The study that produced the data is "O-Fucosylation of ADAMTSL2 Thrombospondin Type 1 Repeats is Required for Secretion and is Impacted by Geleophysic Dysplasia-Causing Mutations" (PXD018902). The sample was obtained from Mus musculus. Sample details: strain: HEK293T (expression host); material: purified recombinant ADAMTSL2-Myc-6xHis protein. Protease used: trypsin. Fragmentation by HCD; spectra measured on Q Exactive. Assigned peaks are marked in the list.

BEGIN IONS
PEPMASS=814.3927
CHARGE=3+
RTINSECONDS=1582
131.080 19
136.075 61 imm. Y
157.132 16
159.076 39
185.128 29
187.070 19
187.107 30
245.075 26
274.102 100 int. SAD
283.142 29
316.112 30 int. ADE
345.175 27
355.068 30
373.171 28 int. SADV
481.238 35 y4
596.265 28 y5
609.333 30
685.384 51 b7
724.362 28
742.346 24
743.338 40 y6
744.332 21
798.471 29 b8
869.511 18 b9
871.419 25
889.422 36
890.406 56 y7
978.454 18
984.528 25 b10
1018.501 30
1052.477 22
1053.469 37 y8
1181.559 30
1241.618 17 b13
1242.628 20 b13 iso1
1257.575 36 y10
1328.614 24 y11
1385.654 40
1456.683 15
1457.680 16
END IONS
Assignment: KSADVLALADEAGFYFFN[Deamidated]GNYK
Match confidence: 99%
Calculated monoisotopic mass: 2440.1587 Da; Mass error: -1.0 ppm; From protein: ADAMTS-like protein 2 (Adamtsl2, Q7TSK7); Location: 249-270; Protein's organism: Mus musculus; Order not shown by the fragments: K1-A7, G19-K22